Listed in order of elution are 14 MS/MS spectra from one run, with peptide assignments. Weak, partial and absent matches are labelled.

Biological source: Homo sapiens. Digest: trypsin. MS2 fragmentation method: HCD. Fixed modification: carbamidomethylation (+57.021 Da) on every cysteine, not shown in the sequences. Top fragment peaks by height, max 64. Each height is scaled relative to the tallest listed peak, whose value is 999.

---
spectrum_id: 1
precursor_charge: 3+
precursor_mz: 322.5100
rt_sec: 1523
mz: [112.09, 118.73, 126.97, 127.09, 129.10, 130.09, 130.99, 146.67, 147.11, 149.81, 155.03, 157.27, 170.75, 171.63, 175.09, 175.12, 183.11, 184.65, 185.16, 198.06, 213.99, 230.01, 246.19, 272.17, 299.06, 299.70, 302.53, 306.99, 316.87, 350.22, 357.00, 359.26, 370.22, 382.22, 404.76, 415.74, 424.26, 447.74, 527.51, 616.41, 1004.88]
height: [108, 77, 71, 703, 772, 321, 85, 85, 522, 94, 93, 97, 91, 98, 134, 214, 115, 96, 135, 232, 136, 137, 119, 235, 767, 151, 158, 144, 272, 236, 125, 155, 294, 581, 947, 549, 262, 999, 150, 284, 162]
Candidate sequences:
1) AMM[Oxidation]EKLVK: very high, 99%
Mass error: -0.4 ppm
Bonds covered: 6 of 7
Organism: Homo sapiens
Precursor neutral mass: 964.508 Da
Stretches of unproven order: E4-K5
Fragment ions: y1-H2O = 129.10, y1-NH3 = 130.09, y1 = 147.11, a2 = 175.09, y2 = 246.19, y5-H2O 2+ = 299.70, y6-CH4SO 2+ = 350.22, y3 = 359.26, y6 2+ = 382.22, y7-CH4SO 2+ = 415.74, y7 2+ = 447.74, y5 = 616.41

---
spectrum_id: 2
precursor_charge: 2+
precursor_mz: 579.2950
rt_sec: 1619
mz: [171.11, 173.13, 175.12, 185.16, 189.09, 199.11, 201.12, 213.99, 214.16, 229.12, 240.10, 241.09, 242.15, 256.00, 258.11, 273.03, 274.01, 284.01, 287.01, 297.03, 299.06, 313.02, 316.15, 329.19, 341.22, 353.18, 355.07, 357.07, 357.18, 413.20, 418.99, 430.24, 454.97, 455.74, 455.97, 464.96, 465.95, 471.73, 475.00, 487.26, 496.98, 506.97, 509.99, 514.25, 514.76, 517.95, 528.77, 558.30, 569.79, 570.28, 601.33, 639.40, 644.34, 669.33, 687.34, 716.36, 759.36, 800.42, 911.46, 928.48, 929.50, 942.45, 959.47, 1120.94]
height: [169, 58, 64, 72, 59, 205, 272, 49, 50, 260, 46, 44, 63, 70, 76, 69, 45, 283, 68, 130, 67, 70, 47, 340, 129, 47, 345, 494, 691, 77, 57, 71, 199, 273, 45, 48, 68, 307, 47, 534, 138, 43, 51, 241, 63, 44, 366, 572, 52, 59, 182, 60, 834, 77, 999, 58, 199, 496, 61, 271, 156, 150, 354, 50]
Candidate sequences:
1) VEQIEAGTPGR at M+1: high, 90%
Bonds covered: 8 of 10
Organism: Homo sapiens
Precursor neutral mass: 1156.575 Da (M+1 peak)
Stretches of unproven order: V1-E2, P9-G10
Fragment ions: int(TP-CO) = 171.11, y1 = 175.12, int(TP) = 199.11, a2 = 201.12, int(QI-CO) = 214.16, b2 = 229.12, int(EQ-H2O) = 240.10, int(QI) = 242.15, int(EQ) = 258.11, y3 = 329.19, b3 = 357.18, y4 = 430.24, y9-H2O 2+ = 455.74, y5 = 487.26, y6 = 558.30, y7-H2O = 669.33, y7 = 687.34, y8 = 800.42, y9-NH3 = 911.46, y9 = 928.48

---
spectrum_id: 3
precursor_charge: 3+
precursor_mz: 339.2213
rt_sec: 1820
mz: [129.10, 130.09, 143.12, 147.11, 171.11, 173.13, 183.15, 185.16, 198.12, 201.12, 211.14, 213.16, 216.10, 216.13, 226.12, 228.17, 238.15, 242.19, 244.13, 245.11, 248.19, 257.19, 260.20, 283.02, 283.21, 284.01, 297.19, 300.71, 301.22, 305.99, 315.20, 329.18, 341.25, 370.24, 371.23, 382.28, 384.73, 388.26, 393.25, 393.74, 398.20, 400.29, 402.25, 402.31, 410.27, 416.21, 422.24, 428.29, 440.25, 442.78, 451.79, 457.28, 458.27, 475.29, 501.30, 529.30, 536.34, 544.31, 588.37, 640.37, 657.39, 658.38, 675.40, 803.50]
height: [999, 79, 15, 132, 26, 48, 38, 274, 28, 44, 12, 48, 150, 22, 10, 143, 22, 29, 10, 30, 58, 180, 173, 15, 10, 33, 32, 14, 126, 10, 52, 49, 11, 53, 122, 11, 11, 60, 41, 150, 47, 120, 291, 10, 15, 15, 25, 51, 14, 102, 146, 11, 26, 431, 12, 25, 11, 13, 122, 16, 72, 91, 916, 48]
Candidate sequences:
1) LVKSISQLK: very high, 99%
Mass error: -1.6 ppm
Bonds covered: 8 of 8
Organism: Homo sapiens
Precursor neutral mass: 1014.642 Da
Stretches of unproven order: none
Fragment ions: y1-H2O = 129.10, y1-NH3 = 130.09, y1 = 147.11, int(SI-CO) = 173.13, a2 = 185.16, int(KS-H2O) = 198.12, int(SI) = 201.12, b2 = 213.16, int(SQ) = 216.10, int(KS) = 216.13, int(VK) = 228.17, y4 2+ = 238.15, y2-H2O = 242.19, y2 = 260.20, int(VKS-H2O) = 297.19, int(VKS) = 315.20, int(ISQ) = 329.18, b3 = 341.25, y3-H2O = 370.24, y3-NH3 = 371.23, y3 = 388.26, y7-H2O 2+ = 393.25, y7-NH3 2+ = 393.74, a4 = 400.29, y7 2+ = 402.25, b4-H2O = 410.27, b4 = 428.29, y8-H2O 2+ = 442.78, y8 2+ = 451.79, y4-H2O = 457.28, y4-NH3 = 458.27, y4 = 475.29, y5 = 588.37, y6-H2O = 657.39, y6-NH3 = 658.38, y6 = 675.40, y7 = 803.50

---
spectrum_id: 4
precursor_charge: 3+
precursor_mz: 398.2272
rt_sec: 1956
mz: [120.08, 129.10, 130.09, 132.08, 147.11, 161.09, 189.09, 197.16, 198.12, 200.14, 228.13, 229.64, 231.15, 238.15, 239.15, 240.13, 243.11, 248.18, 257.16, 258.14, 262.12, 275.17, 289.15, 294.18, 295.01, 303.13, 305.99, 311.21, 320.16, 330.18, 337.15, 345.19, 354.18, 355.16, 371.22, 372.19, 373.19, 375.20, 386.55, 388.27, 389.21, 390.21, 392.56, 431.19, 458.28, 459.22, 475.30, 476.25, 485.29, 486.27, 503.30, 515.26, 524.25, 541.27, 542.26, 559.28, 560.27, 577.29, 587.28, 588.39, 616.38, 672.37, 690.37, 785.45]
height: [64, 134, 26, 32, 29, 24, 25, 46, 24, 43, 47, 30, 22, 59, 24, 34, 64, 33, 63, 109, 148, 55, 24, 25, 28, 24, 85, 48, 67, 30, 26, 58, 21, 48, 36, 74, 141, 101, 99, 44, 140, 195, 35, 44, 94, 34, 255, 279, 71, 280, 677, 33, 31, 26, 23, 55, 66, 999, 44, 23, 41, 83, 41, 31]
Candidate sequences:
1) KFNILTSNQK: very high, 99%
Mass error: -1.2 ppm
Bonds covered: 7 of 9
Organism: Homo sapiens
Precursor neutral mass: 1191.660 Da
Stretches of unproven order: K1-N3
Fragment ions: imm F = 120.08, y1-H2O = 129.10, y1-NH3 = 130.09, y1 = 147.11, int(TS-CO) = 161.09, int(TS) = 189.09, int(NI-CO) = 200.14, int(NI) = 228.13, int(NQ) = 243.11, a2 = 248.18, y2-H2O = 257.16, y2-NH3 = 258.14, int(FN) = 262.12, y2 = 275.17, y5 2+ = 289.15, int(TSN) = 303.13, b3-NH3 = 373.19, int(FNI) = 375.20, y3 = 389.21, b3 = 390.21, int(TSNQ) = 431.19, y4-NH3 = 459.22, a4 = 475.30, y4 = 476.25, b4-H2O = 485.29, b4-NH3 = 486.27, b4 = 503.30, y5-H2O = 559.28, y5-NH3 = 560.27, y5 = 577.29, a5 = 588.39, b5 = 616.38, y6-H2O = 672.37, y6 = 690.37, y7-H2O = 785.45

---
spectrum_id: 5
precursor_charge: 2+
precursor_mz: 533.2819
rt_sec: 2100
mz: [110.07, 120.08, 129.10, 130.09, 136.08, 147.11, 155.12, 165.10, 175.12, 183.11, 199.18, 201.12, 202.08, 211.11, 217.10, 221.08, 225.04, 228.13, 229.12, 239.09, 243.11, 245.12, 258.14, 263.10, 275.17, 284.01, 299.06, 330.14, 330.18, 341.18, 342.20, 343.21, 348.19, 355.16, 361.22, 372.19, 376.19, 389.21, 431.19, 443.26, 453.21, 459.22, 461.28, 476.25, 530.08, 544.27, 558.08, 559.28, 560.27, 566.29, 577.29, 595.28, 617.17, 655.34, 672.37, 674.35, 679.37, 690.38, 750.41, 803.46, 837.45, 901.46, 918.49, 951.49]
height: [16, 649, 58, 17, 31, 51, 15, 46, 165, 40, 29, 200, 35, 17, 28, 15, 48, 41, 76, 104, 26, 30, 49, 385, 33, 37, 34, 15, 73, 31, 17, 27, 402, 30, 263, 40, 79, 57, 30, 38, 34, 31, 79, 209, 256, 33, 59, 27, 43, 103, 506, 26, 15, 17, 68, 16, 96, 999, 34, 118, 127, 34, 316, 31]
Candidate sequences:
1) FN[Deamidated]ILTSNQK: very high, 99%
Mass error: -0.9 ppm
Bonds covered: 8 of 8
Organism: Homo sapiens
Precursor neutral mass: 1064.549 Da
Stretches of unproven order: none
Fragment ions: imm F = 120.08, y1-H2O = 129.10, y1-NH3 = 130.09, y1 = 147.11, int(N[Deamidated]I-CO) = 201.12, int(SN) = 202.08, int(N[Deamidated]I) = 229.12, int(NQ) = 243.11, y2-NH3 = 258.14, b2 = 263.10, y2 = 275.17, int(SNQ) = 330.14, int(N[Deamidated]IL) = 342.20, a3 = 348.19, y3-NH3 = 372.19, b3 = 376.19, y3 = 389.21, int(TSNQ) = 431.19, y4-NH3 = 459.22, y4 = 476.25, y5-H2O = 559.28, y5-NH3 = 560.27, y5 = 577.29, y6-H2O = 672.37, y6 = 690.38, y7 = 803.46, y8-NH3 = 901.46, y8 = 918.49

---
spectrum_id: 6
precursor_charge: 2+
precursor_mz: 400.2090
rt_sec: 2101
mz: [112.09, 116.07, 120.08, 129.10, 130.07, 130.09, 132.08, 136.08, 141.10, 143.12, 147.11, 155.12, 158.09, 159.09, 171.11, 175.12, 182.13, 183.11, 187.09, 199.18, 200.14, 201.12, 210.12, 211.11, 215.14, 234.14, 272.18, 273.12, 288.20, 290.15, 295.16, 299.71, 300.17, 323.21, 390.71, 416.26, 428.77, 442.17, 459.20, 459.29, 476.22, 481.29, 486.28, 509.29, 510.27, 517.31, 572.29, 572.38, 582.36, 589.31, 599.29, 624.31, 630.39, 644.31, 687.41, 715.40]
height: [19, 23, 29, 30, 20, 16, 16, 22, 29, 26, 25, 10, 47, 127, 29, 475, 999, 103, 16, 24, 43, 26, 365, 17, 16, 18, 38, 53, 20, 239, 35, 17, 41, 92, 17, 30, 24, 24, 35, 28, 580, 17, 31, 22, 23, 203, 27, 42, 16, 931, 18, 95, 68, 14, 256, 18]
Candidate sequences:
1) [Gln->pyro-Glu]-QVLWDR: high, 95%
Mass error: +1.3 ppm
Bonds covered: 4 of 5
Organism: Homo sapiens
Precursor neutral mass: 798.403 Da
Stretches of unproven order: Q1-V2
Fragment ions: imm R-NH3 = 112.09, y1-NH3 = 158.09, imm W = 159.09, y1 = 175.12, a2 = 183.11, b2 = 211.11, int(LW-CO) = 272.18, y2-NH3 = 273.12, y2 = 290.15, y4 2+ = 295.16, int(LW) = 300.17, y3-NH3 = 459.20, y3 = 476.22, b4 = 510.27, y4-NH3 = 572.29, y4 = 589.31

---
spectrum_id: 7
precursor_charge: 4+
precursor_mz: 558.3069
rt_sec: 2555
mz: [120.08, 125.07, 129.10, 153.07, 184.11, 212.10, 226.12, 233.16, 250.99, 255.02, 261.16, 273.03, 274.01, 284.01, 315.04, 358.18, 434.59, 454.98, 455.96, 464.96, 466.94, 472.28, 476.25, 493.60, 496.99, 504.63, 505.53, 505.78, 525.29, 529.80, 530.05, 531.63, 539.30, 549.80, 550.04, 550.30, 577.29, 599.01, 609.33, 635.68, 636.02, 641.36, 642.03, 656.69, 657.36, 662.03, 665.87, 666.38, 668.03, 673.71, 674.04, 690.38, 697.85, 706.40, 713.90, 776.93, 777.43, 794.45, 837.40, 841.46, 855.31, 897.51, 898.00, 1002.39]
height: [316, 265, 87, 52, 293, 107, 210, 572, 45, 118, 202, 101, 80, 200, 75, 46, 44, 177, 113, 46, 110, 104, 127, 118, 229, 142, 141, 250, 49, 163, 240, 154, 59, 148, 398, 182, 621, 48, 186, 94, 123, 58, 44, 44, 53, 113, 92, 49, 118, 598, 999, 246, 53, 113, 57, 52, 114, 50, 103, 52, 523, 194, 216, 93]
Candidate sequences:
1) NPPQLQGFRKFNILTSNQK: very high, 99%
Mass error: -1.5 ppm
Bonds covered: 10 of 18
Organism: Homo sapiens
Precursor neutral mass: 2229.198 Da
Stretches of unproven order: G7-F11, N12-I13, S16-K19
Fragment ions: imm F = 120.08, y1-H2O = 129.10, a2 = 184.11, b2 = 212.10, y4 = 476.25, y17 4+ = 505.53, y17 4+ isotope = 505.78, y18 4+ = 529.80, y18 4+ isotope = 530.05, b5 = 550.30, y5 = 577.29, y16 3+ = 641.36, b11 2+ = 657.36, y11-H2O 2+ = 665.87, y11-NH3 2+ = 666.38, y17 3+ = 673.71, y17 3+ isotope = 674.04, y6 = 690.38, y13 2+ = 776.93, y15 2+ = 897.51

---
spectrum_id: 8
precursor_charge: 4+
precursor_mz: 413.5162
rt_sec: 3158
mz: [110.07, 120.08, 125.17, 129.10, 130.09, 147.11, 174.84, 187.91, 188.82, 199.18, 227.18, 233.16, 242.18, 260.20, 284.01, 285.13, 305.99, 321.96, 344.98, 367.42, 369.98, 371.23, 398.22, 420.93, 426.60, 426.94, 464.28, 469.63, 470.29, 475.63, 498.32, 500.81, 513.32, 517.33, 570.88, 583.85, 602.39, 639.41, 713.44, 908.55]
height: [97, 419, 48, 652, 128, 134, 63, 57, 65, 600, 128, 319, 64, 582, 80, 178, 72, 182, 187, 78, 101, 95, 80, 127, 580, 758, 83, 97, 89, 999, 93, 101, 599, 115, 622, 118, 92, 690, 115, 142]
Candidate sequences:
1) LLFHLRQLLKELK: very high, 99%
Mass error: +0.7 ppm
Bonds covered: 8 of 12
Organism: Homo sapiens
Precursor neutral mass: 1650.036 Da
Stretches of unproven order: L5-Q7, K10-E11
Fragment ions: imm H = 110.07, imm F = 120.08, y1-H2O = 129.10, y1-NH3 = 130.09, y1 = 147.11, a2 = 199.18, b2 = 227.18, y2 = 260.20, int(FH) = 285.13, y3-H2O = 371.23, y10 3+ = 426.60, y10 3+ isotope = 426.94, y11 3+ = 475.63, y12 3+ = 513.32, y4 = 517.33, y9 2+ = 570.88, y10 2+ = 639.41, b7 = 908.55

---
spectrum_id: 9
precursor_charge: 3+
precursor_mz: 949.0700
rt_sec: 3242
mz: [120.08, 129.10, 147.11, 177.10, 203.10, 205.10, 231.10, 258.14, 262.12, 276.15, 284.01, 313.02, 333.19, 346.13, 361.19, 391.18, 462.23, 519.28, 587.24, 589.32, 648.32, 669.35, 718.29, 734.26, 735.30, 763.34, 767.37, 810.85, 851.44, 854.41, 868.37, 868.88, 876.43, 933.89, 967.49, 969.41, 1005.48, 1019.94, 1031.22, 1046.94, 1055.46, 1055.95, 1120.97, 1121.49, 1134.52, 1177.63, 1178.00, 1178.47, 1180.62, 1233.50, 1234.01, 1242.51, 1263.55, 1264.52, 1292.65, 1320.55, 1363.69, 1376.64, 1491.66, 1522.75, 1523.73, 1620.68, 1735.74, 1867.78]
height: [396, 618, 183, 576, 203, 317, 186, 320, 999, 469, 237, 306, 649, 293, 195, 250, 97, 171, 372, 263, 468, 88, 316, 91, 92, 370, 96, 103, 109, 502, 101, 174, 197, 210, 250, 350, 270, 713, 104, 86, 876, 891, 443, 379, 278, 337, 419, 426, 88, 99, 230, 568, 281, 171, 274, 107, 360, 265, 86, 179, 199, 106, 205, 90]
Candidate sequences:
1) GFGVENMATAMDEDLEEELDEKDEK at M+1: high, 90%
Bonds covered: 23 of 24
Organism: Homo sapiens
Precursor neutral mass: 2844.188 Da (M+1 peak)
Stretches of unproven order: G1-F2
Fragment ions: imm F = 120.08, y1-H2O = 129.10, y1 = 147.11, a2 = 177.10, b2 = 205.10, y2-H2O = 258.14, b3 = 262.12, y2 = 276.15, a4 = 333.19, b4 = 361.19, y3 = 391.18, y4 = 519.28, b6-NH3 = 587.24, y5 = 648.32, b7-NH3 = 718.29, b7 = 735.30, y6 = 763.34, y13 2+ = 810.85, y14 2+ = 868.37, y14 2+ isotope = 868.88, y7 = 876.43, y15 2+ = 933.89, y16 2+ = 969.41, y8 = 1005.48, y17 2+ = 1019.94, y18-NH3 2+ = 1046.94, y18 2+ = 1055.46, y19 2+ = 1120.97, y9 = 1134.52, y20 2+ = 1178.00, y21-H2O 2+ = 1233.50, y21-NH3 2+ = 1234.01, y21 2+ = 1242.51, y10 = 1263.55, y23 2+ = 1320.55, y11 = 1376.64, y12 = 1491.66, y14 = 1735.74

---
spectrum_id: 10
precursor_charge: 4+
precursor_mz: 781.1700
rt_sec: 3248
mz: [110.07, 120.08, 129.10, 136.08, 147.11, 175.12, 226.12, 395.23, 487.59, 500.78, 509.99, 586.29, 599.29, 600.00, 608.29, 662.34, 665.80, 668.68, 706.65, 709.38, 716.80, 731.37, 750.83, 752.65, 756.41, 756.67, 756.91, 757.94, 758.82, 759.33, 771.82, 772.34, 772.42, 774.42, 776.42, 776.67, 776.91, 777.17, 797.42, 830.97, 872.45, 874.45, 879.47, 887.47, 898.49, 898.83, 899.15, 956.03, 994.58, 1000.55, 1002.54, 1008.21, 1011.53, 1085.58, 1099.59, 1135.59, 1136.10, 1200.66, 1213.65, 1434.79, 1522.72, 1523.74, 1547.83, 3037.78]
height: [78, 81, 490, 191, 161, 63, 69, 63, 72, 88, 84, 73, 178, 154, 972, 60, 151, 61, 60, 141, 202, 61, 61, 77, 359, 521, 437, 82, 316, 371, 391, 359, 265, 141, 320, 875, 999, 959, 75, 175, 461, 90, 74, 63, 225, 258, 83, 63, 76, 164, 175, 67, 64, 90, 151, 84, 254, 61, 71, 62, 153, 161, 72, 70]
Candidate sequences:
1) [Acetyl]-GSNKGPLGVTEELHIISFTVKYTYQGLK: very high, 98%
Mass error: +0.4 ppm
Bonds covered: 15 of 27
Organism: Homo sapiens
Precursor neutral mass: 3120.651 Da
Stretches of unproven order: S2-K4, P6-L7, G8-V9, T10-E12, S17-F18, T19-V20, T23-L27
Fragment ions: imm H = 110.07, imm F = 120.08, y1-H2O = 129.10, imm Y = 136.08, y1 = 147.11, y8 2+ = 500.78, y15 3+ = 600.00, y6 = 709.38, b14 2+ = 731.37, y27 4+ = 756.41, y27 4+ isotope = 756.67, y13 2+ = 774.42, parent-H2O 4+ = 776.67, parent-NH3 4+ = 776.91, parent-NH3 4+ isotope = 777.17, y14 2+ = 830.97, y7 = 872.45, y23 3+ = 879.47, y24 3+ = 898.49, y16 2+ = 956.03, y8 = 1000.55, y27 3+ = 1008.21, y19 2+ = 1135.59, y10 = 1200.66, y21 2+ = 1213.65, y12 = 1434.79, y13 = 1547.83

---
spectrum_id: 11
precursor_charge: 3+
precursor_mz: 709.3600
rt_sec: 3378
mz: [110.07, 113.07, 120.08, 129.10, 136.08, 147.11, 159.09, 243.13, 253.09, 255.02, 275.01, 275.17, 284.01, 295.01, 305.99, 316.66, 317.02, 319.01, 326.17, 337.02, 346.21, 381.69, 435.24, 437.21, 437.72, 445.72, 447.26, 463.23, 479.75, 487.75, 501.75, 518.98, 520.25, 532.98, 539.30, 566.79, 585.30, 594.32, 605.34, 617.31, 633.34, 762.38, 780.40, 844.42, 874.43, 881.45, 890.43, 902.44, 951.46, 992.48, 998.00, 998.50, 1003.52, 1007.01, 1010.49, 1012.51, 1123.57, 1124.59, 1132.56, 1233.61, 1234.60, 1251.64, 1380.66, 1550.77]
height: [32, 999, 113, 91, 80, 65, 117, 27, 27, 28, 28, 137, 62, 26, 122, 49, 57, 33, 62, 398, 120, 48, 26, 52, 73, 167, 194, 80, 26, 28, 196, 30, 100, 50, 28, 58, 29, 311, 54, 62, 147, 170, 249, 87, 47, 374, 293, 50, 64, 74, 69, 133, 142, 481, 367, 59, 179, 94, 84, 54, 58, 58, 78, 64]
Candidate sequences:
1) [Acetyl]-APIDHGLEQLETWFTAGAK: high, 90%
Mass error: +4.8 ppm
Bonds covered: 14 of 18
Organism: Homo sapiens
Precursor neutral mass: 2125.058 Da
Stretches of unproven order: P2-D4, G6-L7, G17-A18
Fragment ions: imm H = 110.07, imm F = 120.08, y1-H2O = 129.10, y1 = 147.11, imm W = 159.09, int(LE) = 243.13, int(DH) = 253.09, y3 = 275.17, int(PID) = 326.17, y4 = 346.21, int(HGLE) = 437.21, y5 = 447.26, int(PIDH) = 463.23, int(PIDHG) = 520.25, y6 = 594.32, y11-H2O 2+ = 617.31, int(PIDHGL) = 633.34, y7-H2O = 762.38, y7 = 780.40, y15 2+ = 844.42, y8 = 881.45, y9-H2O = 992.48, y18-H2O 2+ = 998.00, y18-NH3 2+ = 998.50, y18 2+ = 1007.01, y9 = 1010.49, y10 = 1123.57, y11-H2O = 1233.61, y11-NH3 = 1234.60, y11 = 1251.64, y12 = 1380.66, y14 = 1550.77

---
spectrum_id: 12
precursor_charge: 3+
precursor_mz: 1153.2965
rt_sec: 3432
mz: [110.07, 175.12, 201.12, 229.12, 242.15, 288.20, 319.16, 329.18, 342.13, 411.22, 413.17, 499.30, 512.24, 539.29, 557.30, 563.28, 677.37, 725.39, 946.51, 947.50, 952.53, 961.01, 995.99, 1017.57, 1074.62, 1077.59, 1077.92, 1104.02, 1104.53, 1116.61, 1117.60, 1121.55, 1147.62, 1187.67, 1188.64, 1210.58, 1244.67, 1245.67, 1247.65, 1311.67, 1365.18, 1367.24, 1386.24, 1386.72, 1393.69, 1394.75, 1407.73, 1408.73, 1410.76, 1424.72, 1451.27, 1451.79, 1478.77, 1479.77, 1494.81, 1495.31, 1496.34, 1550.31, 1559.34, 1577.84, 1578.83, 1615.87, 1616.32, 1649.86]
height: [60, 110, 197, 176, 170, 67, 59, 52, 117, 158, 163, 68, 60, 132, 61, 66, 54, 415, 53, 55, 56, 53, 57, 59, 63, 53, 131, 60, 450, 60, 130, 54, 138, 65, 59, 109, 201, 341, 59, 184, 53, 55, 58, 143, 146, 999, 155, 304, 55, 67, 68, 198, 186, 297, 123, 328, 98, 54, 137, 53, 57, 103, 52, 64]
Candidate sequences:
1) EVLQSLPLTEIIRHYQLLTEENIPENPLR: high, 90%
Mass error: +1.7 ppm
Bonds covered: 9 of 28
Organism: Homo sapiens
Precursor neutral mass: 3456.868 Da
Stretches of unproven order: E1-V2, L3-Q4, P7-L17, L18-I23, P24-E25, N26-P27
Fragment ions: imm H = 110.07, y1 = 175.12, a2 = 201.12, b2 = 229.12, int(LQ) = 242.15, y2 = 288.20, int(LQS) = 329.18, y4 = 499.30, b5-H2O = 539.29, b5 = 557.30, y6 = 725.39, b17 2+ = 1017.57, parent-NH3 3+ = 1147.62, b21-H2O 2+ = 1244.67, b23 2+ = 1367.24, y23-NH3 2+ = 1386.24, y23 2+ = 1394.75, y25 2+ = 1494.81, y25 2+ isotope = 1495.31

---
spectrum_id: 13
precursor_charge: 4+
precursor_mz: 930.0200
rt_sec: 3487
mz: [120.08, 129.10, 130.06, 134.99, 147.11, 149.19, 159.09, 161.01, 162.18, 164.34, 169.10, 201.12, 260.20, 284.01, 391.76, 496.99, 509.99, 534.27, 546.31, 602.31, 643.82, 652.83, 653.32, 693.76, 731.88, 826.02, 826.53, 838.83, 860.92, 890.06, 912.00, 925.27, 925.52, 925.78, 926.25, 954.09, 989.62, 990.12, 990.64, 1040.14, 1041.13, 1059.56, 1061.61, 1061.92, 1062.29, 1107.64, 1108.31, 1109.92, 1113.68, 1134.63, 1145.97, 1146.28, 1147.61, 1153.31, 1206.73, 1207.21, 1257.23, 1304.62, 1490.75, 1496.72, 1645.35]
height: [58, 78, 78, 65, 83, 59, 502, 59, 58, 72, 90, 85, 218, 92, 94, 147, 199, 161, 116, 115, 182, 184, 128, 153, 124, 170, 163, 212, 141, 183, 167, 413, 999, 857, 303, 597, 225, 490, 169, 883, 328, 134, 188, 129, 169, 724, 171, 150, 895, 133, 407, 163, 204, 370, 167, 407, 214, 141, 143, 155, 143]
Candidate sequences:
1) APIDHGLEQLETWFTAGAKLLFHLRQLLKELK at M+1: moderate, 70%
2) APIDHGLEQ[Deamidated]LETWFTAGAKLLFHLRQLLKELK: very low, 15%
Organism: Homo sapiens
Precursor neutral mass: 3716.051 Da (M+1 peak)
Fragment ions (top candidate): imm F = 120.08, y1-H2O = 129.10, y1 = 147.11, imm W = 159.09, b2 = 169.10, y2 = 260.20, b5 = 534.27, b11 2+ = 602.31, b12-H2O 2+ = 643.82, b12 2+ = 652.83, y18 3+ = 693.76, y13 2+ = 826.02, b15-H2O 2+ = 860.92, y14 2+ = 890.06, parent-H2O 4+ = 925.27, parent-NH3 4+ = 925.52, y16 2+ = 954.09, y17 2+ = 989.62, y17 2+ isotope = 990.12, y18 2+ = 1040.14, y27 3+ = 1061.61, y19 2+ = 1113.68, y20 2+ = 1206.73, y21 2+ = 1257.23, b12 = 1304.62, b13 = 1490.75

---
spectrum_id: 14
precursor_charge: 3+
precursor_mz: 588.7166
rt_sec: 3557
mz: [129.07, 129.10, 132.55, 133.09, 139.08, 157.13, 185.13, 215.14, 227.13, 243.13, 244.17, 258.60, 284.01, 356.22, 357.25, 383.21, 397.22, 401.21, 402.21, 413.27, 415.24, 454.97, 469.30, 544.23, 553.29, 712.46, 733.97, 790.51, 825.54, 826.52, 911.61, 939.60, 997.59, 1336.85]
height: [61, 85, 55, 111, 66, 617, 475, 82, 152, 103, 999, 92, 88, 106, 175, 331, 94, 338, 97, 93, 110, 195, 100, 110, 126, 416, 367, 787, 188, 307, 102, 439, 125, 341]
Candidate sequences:
1) ALLGRLTTLIELLLPK: high, 90%
Mass error: -0.3 ppm
Bonds covered: 7 of 15
Organism: Homo sapiens
Precursor neutral mass: 1763.128 Da
Stretches of unproven order: A1-L2, G4-T8, E11-L13, P15-K16
Fragment ions: y1-H2O = 129.10, a2 = 157.13, b2 = 185.13, int(LT) = 215.14, int(IE) = 243.13, y2 = 244.17, int(LIE) = 356.22, y3 = 357.25, y7 2+ = 413.27, int(LIEL) = 469.30, y6 = 712.46, y13 2+ = 733.97, y14 2+ = 790.51, y7 = 825.54, b8 = 826.52, a9 = 911.61, b9 = 939.60